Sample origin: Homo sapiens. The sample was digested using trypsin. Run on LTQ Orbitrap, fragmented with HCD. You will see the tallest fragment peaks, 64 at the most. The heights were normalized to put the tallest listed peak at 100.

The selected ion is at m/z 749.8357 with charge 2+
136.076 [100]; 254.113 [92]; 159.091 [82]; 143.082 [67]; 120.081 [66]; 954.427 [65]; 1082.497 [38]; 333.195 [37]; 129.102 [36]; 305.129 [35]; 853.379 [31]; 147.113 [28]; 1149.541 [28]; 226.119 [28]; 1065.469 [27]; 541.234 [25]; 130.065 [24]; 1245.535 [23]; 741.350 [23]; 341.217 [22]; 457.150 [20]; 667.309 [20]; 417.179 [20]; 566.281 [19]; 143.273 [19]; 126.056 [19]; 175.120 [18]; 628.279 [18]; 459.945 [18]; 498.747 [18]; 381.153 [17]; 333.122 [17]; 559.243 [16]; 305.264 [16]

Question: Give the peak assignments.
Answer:
ion	m/z
y1	175.120
y5	667.309
y6	853.379
y7	954.427
y8	1082.497
y9	1245.535
b1	126.056
b2	254.113
b3	417.179
y8-NH3	1065.469
b5-H2O	628.279
a2	226.119
imm. F	120.081
imm. Y	136.076
imm. W	159.091

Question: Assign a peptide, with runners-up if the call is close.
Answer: (+27.99)-PQYQTWEEFSR
Confidence: fairly confident
Next best: none found

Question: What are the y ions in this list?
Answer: y1, y5, y6, y7, y8 and y9.

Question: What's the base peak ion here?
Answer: m/z 136.076 is assigned as imm. Y, that is, the immonium ion of tyrosine.

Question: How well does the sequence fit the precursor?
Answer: The theoretical value, m/z 749.8335, yields a relative error of +2.9 ppm.